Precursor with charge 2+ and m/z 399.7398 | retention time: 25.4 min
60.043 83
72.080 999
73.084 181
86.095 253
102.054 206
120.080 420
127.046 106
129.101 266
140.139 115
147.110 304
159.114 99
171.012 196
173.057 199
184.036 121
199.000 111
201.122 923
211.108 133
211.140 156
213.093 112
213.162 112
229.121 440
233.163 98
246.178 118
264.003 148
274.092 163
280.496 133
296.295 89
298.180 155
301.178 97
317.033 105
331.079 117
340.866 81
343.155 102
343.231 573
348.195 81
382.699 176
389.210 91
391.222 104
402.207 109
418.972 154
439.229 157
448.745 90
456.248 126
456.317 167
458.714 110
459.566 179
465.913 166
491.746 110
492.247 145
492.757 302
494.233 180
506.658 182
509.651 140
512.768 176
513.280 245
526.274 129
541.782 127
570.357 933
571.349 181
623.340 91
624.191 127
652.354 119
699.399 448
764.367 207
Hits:
1. VENLPVK: 99%
Monoisotopic mass: 797.4647 Da; Cleavages seen: 6 of 6; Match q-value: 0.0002; Protein: Acetolactate synthase (L484_001099, W9R5V6); Residues: 549-555; Observed mass: 797.465 Da; Order not shown by the fragments: none
Assigned peaks:
147.110: y1
246.178: y2
343.231: y3
456.317: y4
570.357: y5
699.399: y6
229.121: b2
343.155: b3
456.248: b4
652.354: b6
129.101: y1-H2O
211.108: b2-H2O
201.122: a2
391.222: precursor-NH3^2
72.080: V immonium
86.095: L/I immonium
102.054: E immonium
73.084: V immonium+i

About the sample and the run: The sample comes from Morus alba. Experimental condition: material: suspension culture cells; extract: total protein, phenol extraction, tryptic digest; time: 72 h. Peptides were produced with trypsin as the protease. Spectra were recorded on 6550 iFunnel Q-TOF LC/MS using CID fragmentation.